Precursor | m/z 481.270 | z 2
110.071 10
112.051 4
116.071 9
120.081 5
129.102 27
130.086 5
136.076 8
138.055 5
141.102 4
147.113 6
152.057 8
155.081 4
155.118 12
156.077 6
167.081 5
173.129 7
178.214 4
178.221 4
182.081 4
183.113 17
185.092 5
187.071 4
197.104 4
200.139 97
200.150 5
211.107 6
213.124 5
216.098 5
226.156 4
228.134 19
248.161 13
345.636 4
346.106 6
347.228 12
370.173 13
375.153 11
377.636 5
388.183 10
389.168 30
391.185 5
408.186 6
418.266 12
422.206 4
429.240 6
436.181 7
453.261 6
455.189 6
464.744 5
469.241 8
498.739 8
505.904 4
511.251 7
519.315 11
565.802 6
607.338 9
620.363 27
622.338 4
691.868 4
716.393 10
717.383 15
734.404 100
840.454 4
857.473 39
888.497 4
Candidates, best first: {"NLNTTAVTK": "confident"}
Mods: none
Explained intensity: 51%
Protein: Cytochrome P450 2C8 (CYP2C8, P10632)
Taxon: Homo sapiens
Neutral mass: 960.525 Da
Stretches of unproven order: N1-L2
Annotation:
110.071 10 ?
112.051 4 ?
116.071 9 ?
120.081 5 ?
129.102 27 y1-H2O
130.086 5 y1-NH3
136.076 8 ?
138.055 5 ?
141.102 4 ?
147.113 6 y1
152.057 8 ?
155.081 4 ?
155.118 12 ?
156.077 6 ?
167.081 5 ?
173.129 7 ?
178.214 4 ?
178.221 4 ?
182.081 4 ?
183.113 17 ?
185.092 5 ?
187.071 4 ?
197.104 4 ?
200.139 97 a2
200.150 5 ?
211.107 6 b2-NH3
213.124 5 ?
216.098 5 int NT
226.156 4 ?
228.134 19 b2
248.161 13 y2
345.636 4 ?
346.106 6 ?
347.228 12 y3
370.173 13 ?
375.153 11 ?
377.636 5 ?
388.183 10 int NTTA
389.168 30 ?
391.185 5 ?
408.186 6 ?
418.266 12 y4
422.206 4 ?
429.240 6 ?
436.181 7 ?
453.261 6 ?
455.189 6 ?
464.744 5 ?
469.241 8 ?
498.739 8 ?
505.904 4 ?
511.251 7 ?
519.315 11 y5
565.802 6 ?
607.338 9 ?
620.363 27 y6
622.338 4 ?
691.868 4 ?
716.393 10 y7-H2O
717.383 15 y7-NH3
734.404 100 y7
840.454 4 ?
857.473 39 ?
888.497 4 ?

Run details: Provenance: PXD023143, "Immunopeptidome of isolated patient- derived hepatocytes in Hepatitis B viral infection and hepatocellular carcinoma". This one is from Homo sapiens. Note that the peptides were measured with no protease digestion. Measured on Orbitrap Fusion Lumos (HCD).